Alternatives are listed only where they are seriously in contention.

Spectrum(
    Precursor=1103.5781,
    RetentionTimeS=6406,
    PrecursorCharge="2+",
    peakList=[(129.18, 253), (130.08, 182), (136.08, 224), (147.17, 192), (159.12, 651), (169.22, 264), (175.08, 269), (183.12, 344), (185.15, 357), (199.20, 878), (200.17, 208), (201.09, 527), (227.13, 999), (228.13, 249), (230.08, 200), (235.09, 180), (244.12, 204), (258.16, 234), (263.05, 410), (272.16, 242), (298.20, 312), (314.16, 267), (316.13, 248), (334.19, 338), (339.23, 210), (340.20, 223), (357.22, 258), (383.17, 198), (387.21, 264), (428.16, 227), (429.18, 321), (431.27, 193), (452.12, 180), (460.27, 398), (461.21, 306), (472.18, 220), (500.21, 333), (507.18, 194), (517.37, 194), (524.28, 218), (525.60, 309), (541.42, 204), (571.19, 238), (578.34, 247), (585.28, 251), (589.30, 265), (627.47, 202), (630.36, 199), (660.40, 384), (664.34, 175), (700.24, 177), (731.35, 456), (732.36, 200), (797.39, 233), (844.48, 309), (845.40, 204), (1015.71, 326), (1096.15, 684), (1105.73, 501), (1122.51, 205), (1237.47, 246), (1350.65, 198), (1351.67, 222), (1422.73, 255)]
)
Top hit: LLLSDATAALDYDIAAEALEK (confidence 99%)
Modified residues: none; Molecular formula: C98H160N22O35; Calculated mass: 2205.1416 Da; Error: +0.0 ppm; Backbone bonds with an ion: 12 of 20; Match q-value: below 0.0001; Species: Mycolicibacterium smegmatis
Peak annotations: y1 = 147.17; y4 = 460.27; y5 = 589.30; y6 = 660.40; y7 = 731.35; y8 = 844.48; y10 = 1122.51; y11 = 1237.47; y12 = 1350.65; y15^2 = 797.39; b2 = 227.13; b3 = 340.20; y1-H2O = 129.18; y2-H2O = 258.16; b5-H2O = 524.28; a2 = 199.20; a6 = 585.28; Imm-Y = 136.08; y7 M+1 = 732.36; y8 M+1 = 845.40

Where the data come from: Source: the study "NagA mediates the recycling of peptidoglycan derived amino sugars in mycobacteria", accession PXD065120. The sample is from Mycolicibacterium smegmatis. The sample: material: whole cells; medium: Middlebrook 7H9; time: mid-exponential phase (OD600 0.8); genotype: nagA deletion mutant. The enzyme used for digestion was trypsin. Mass spectrometer used: Orbitrap Fusion. Expect fragment mass errors of up to 0.5 m/z.